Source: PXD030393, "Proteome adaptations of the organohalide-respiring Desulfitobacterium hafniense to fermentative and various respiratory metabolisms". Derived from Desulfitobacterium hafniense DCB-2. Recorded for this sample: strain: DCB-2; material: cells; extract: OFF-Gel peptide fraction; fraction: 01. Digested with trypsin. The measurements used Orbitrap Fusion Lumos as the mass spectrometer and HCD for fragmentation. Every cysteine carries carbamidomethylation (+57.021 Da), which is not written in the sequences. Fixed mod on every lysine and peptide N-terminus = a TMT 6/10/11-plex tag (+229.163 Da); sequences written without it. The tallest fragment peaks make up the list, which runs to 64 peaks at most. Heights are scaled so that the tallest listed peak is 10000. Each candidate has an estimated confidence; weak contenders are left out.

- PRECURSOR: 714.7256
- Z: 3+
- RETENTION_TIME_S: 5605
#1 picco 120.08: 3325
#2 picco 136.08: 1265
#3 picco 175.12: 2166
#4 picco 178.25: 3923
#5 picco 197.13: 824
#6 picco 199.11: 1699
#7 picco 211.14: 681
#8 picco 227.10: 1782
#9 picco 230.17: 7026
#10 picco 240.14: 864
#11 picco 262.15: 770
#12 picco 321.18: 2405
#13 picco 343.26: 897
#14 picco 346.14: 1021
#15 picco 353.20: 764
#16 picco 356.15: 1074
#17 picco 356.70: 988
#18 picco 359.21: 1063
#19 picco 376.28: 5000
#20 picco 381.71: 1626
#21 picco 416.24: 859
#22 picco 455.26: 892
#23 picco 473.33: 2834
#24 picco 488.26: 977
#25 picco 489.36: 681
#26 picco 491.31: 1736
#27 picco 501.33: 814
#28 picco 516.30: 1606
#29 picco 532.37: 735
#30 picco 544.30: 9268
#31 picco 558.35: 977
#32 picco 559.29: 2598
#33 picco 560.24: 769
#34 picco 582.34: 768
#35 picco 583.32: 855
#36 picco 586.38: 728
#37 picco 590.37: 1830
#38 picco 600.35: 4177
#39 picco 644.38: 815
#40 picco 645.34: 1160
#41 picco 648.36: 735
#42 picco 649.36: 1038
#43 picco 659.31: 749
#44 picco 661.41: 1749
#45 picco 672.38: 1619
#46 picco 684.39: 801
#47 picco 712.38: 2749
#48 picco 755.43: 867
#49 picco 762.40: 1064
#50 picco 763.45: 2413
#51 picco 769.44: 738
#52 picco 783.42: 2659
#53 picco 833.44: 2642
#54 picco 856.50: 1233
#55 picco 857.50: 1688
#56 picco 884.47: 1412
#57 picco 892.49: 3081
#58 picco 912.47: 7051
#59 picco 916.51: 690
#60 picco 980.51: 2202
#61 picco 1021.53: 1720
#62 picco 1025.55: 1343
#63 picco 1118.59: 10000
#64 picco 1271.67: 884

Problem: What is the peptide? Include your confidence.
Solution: TNLM[Oxidation]GAFVVDSTAVDK
How sure: 0.99
Competing matches: none

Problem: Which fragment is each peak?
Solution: 230.17 -> tag ion, 376.28 -> y1, 120.08 -> immonium F, 833.44 -> b6, 980.51 -> b7, 590.37 -> y3, 661.41 -> y4, 491.31 -> y2, 762.40 -> b5, 558.35 -> b3, 644.38 -> y4-NH3, 769.44 -> b6-CH4SO, 916.51 -> b7-CH4SO

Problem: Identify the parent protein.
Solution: Transcriptional regulator, XRE family (Dhaf_1034, B8FZM0), residues 99 to 114.

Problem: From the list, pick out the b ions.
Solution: b3, b5, b6 and b7.

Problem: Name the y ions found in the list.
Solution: y1, y2, y3 and y4.